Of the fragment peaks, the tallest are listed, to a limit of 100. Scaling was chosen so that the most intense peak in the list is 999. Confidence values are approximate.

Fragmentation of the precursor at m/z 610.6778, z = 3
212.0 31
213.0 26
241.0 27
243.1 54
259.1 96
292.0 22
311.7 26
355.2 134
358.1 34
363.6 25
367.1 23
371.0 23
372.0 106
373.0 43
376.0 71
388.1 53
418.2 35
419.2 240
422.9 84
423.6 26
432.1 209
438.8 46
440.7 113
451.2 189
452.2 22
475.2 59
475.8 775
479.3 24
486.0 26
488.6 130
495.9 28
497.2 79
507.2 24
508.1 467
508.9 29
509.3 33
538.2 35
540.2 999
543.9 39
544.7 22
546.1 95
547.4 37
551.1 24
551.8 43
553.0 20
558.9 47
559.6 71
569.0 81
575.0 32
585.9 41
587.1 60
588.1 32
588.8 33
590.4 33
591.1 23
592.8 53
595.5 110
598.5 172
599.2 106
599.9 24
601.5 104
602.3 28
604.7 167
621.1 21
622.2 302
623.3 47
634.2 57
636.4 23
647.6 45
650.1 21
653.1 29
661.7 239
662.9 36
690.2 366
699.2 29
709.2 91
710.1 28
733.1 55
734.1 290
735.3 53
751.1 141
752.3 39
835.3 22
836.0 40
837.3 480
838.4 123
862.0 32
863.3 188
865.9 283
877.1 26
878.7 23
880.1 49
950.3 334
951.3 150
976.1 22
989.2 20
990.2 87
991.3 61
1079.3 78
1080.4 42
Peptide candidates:
* (tmtpro)-IGAYQIEENGK(tmtpro): 0.99
Molecular formula: C69[13C]14H134N16[15N]4O25; Monoisotopic mass: 1829.0180 Da; Error: -3.5 ppm; Share of listed intensity explained: 67%; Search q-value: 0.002; Precursor neutral mass: 1829.012 Da; Cleavage: one end was not made by the enzyme
Fragment assignments:
y1+ 451.2
y2+ 508.1
y3+ 622.2
y4+ 751.1
y5++ 440.7
y6++ 497.2
b1+ 418.2
b2+ 475.2
b3+ 546.1
b4+ 709.2
b4++ 355.2
b5+ 837.3
b5++ 419.2
b6+ 950.3
b6++ 475.8
b7+ 1079.3
b7++ 540.2
b9++ 661.7
b10++ 690.2
y4-NH3+ 734.1
y5-NH3+ 863.3
b8-H2O++ 595.5
y5-NH3++ or y5-H2O++ 432.1
y6-NH3++ or y6-H2O++ 488.6
y1+ iso1 452.2
y3+ iso1 623.3
b4+ iso1 710.1
y4-NH3+ iso1 735.3
y4+ iso1 752.3
b5+ iso1 838.4
b6+ iso1 951.3
b7+ iso1 1080.4

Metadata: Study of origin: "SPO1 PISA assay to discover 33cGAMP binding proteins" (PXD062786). The biological material was derived from Bacillus phage SPO1. Recorded for this sample: material: phage-infected cell lysate; extract: soluble protein after heat treatment (PISA); multiplexed conditions: buffer control, 3′3′-cGAMP 200 µM, 3′3′-cGG 200 µM; heat gradient 48–58 °C. Enzyme used for proteolysis: trypsin. Acquisition: CID on Orbitrap Eclipse. Fragment tolerance: 0.5 m/z.